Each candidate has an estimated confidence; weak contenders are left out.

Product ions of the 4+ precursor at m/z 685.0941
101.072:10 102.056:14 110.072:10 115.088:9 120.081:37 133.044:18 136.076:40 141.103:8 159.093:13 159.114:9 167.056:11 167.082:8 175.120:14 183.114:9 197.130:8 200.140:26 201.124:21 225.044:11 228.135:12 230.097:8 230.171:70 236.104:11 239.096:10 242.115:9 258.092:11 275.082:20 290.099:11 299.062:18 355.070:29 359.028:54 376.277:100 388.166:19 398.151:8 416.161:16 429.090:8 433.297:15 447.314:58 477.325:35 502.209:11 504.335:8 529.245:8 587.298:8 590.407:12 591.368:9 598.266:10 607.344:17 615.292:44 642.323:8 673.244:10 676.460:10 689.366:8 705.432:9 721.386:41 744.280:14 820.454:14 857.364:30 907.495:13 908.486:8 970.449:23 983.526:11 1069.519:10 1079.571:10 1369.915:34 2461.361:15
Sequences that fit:
  NLC(cam)NIPC(cam)SALLSSDITASVNC(cam)AK(tmt) - 99%
Mods: carbamidomethylation on C3, carbamidomethylation on C7, carbamidomethylation on C21 and a TMT 6/10/11-plex tag on K23
Chemical formula: C110[13C]4H194N31[15N]O39S3
Calculated monoisotopic mass: 2736.3448 Da
Matched intensity: 42%
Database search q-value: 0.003
Protein's organism: Gallus gallus
Peak labels:
376.277: y1
447.314: y2
607.344: y3
721.386: y4
820.454: y5
907.495: y6
1079.571: y8
228.135: b2
388.166: b3
502.209: b4
615.292: b5
598.266: b5-NH3
200.140: a2
587.298: a5
290.099: int SSD
416.161: int PC(cam)SA
529.245: int PC(cam)SAL
133.044: Imm-C(cam)
230.171: intact tag

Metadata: The sample material stems from Cupriavidus necator H16. Sample conditions: strain: H16; material: cells. Digestion: trypsin. Instrument = Q Exactive. Multiply charged fragments may be listed at their singly charged m/z, since the data were charge-deconvoluted.